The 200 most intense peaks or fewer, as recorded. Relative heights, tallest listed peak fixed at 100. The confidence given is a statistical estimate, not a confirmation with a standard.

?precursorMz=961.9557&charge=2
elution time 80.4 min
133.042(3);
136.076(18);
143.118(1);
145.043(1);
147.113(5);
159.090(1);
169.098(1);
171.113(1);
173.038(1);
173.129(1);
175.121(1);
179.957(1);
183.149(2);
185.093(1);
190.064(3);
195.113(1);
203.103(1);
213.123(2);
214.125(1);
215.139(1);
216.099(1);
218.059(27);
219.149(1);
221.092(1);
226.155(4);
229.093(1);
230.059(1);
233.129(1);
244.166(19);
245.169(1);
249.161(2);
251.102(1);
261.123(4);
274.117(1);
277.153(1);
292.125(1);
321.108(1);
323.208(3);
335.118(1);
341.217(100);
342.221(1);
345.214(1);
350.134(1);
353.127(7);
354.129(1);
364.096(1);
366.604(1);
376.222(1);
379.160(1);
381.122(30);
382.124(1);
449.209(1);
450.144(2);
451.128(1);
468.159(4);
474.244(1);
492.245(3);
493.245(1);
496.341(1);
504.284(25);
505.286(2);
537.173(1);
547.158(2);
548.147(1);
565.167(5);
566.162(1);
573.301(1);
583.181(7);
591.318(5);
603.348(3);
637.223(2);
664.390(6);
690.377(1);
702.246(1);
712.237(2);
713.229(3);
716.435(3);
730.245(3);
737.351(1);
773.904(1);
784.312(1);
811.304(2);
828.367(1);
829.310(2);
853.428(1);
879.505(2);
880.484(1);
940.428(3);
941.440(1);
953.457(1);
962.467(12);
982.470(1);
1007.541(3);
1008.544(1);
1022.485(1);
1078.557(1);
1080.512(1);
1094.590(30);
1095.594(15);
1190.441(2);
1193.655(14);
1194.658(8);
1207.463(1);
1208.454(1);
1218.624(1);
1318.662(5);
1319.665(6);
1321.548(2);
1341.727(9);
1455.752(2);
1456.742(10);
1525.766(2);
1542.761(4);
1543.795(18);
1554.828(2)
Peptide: C(cam)GYSDFVSQYLVYPPK
How sure: confident, 99%
Intensity explained: 74%; Backbone bonds with an ion: 14 of 15; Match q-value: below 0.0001; Protein match: Carboxypeptidase (SMACR_06613, A0A8S8ZLP6); Taxon: Sordaria macrospora; Residues the ladder does not order: C1-G2
Fragment assignments:
- 133.042: a1
- 136.076: immonium Y
- 147.113: y1
- 190.064: a2
- 195.113: internal-PP
- 216.099: internal-SQ
- 218.059: b2
- 221.092: internal-GY
- 226.155: y2-18
- 233.129: internal-YP-28
- 244.166: y2
- 245.169: y2 13C
- 249.161: internal-YL-28
- 251.102: internal-YS
- 261.123: internal-YP
- 277.153: internal-YL
- 323.208: y3-18
- 341.217: y3
- 342.221: y3 13C
- 350.134: internal-SDF
- 353.127: a3
- 354.129: a3 13C
- 376.222: internal-YLV
- 379.160: internal-SQY
- 381.122: b3
- 382.124: b3 13C
- 450.144: b4-18
- 468.159: b4
- 492.245: internal-SQYL
- 493.245: internal-SQYL 13C
- 504.284: y4
- 505.286: y4 13C
- 565.167: b5-18
- 583.181: b5
- 603.348: y5
- 712.237: b6-18
- 716.435: y6
- 730.245: b6
- 811.304: b7-18
- 829.310: b7
- 853.428: y14^2+
- 879.505: y7
- 1007.541: y8
- 1008.544: y8 13C
- 1094.590: y9
- 1095.594: y9 13C
- 1190.441: b10-17
- 1193.655: y10
- 1194.658: y10 13C
- 1207.463: b10
- 1455.752: y12
- 1525.766: y13-17
- 1542.761: y13

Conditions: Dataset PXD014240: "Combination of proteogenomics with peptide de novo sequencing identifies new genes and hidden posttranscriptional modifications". The sample was prepared from Sordaria macrospora. Experimental condition: strain: R19027 (wild type); genotype: wild type; genome: PRJNA391581; material: mycelium; time: 7 days; medium: BMM liquid medium; method: trypsin digestion, pH 8. Digestion was done with trypsin.